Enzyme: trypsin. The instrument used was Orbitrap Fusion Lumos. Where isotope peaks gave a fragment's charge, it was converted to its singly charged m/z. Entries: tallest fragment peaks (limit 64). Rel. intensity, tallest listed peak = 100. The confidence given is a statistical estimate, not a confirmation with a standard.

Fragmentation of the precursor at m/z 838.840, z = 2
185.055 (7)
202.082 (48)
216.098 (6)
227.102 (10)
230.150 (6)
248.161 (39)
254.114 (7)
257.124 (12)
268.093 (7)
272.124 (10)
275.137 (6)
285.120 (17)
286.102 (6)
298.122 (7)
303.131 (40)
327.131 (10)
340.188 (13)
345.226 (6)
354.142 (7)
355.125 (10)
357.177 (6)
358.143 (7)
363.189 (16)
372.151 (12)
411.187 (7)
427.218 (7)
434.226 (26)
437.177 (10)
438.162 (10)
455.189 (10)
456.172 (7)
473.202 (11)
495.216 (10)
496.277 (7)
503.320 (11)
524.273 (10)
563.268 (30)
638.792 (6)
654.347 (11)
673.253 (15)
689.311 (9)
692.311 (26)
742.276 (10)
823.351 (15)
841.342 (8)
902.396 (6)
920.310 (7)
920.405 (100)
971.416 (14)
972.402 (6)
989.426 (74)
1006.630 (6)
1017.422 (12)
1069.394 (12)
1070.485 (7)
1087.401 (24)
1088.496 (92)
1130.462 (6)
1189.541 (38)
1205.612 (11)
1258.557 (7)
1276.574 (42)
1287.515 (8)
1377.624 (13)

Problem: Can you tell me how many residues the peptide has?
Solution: Number of residues: 15.

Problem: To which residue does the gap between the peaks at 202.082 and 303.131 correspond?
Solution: Spacing 101.049 -> threonine (T), residue mass 101.048.

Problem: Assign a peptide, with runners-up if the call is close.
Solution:
1. SNTSTVS[Phospho]PMEEADTK - firm, 99%

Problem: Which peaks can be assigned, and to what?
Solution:
y2 248.161
y3 363.189
y4 434.226
y5 563.268
y6 692.311
y7 823.351
y8 920.405
y9 1087.401
y11 1287.515
b2 202.082
b3 303.131
y2-H2O 230.150
y8-H2O 902.396
y9-H3PO4 989.426
y9-H2O 1069.394
y9-H3PO4^2 495.216
y10-H3PO4 1088.496
y11-H3PO4 1189.541
y12-H3PO4 1276.574
y12-H3PO4^2 638.792
y13-H3PO4 1377.624
y13-H3PO4^2 689.311
b2-NH3 185.055
b3-H2O 285.120
b3-NH3 286.102
b4-H2O 372.151
b5-H2O 473.202
a3 275.137
NT internal 216.098
PME internal 358.143
PMEEAD internal 673.253

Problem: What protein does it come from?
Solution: Nucleoporin NUP159 (NUP159, P40477), residues 883 to 897.

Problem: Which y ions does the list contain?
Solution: y2, y3, y4, y5, y6, y7, y8, y9 and y11.